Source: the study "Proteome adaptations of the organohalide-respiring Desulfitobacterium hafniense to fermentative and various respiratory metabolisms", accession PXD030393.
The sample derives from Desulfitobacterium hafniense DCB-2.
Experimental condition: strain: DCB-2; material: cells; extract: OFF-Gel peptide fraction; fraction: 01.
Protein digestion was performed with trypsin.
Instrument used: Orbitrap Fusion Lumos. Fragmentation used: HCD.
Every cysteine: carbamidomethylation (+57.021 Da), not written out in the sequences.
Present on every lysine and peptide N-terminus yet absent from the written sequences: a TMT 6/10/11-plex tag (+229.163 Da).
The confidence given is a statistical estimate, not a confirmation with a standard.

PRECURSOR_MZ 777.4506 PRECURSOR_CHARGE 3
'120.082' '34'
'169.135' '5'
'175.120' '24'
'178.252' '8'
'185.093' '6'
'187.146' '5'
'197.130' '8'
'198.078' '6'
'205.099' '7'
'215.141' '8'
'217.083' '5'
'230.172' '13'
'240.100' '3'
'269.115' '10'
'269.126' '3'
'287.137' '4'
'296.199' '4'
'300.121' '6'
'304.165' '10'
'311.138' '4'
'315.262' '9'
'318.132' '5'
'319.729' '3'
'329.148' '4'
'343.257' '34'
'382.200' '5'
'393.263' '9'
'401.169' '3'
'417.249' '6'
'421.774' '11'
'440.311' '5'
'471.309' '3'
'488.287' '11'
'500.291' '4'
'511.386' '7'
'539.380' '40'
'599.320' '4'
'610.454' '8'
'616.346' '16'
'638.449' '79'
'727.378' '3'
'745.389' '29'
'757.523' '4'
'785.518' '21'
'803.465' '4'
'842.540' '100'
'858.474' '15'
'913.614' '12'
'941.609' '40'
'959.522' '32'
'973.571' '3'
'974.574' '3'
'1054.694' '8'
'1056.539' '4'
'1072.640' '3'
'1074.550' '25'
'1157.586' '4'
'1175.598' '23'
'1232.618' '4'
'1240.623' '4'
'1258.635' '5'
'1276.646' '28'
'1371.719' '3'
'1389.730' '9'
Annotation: y1 (175.120), y2 (304.165), y3 (417.249), y4 (488.287), y5 (616.346), y6 (745.389), y7 (858.474), y8 (959.522), y9 (1074.550), y10 (1175.598), y11 (1276.646), y12 (1389.730), b1 (343.257), b2 (440.311), b3 (539.380), b4 (638.449), b5 (785.518), b6 (842.540), b7 (941.609), b8 (1054.694), y2-NH3 (287.137), y5-NH3 (599.320), y6-H2O (727.378), y9-H2O (1056.539), y10-H2O (1157.586), y11-H2O (1258.635), y12-H2O (1371.719), a1 (315.262), a3 (511.386), a4 (610.454), a5 (757.523), a7 (913.614), int(PV-CO) (169.135), int(LT-CO) (187.146), int(PV) (197.130), int(FG) (205.099), int(LT) (215.141), int(TD) (217.083), int(PVV) (296.199), int(TTD-H2O) (300.121), int(EQA-H2O) (311.138), int(TTD) (318.132), int(EQA) (329.148), int(PVVFG) (500.291), Imm-F (120.082), cleaved tag (230.172)
Rank 1: LPVVFGVLTTDTIEQAIER
Confidence in the match: 0.99
Chemical formula: C103[13C]4H177N24[15N]O32
Monoisotopic mass: 2329.3096 Da
Error: +8.7 ppm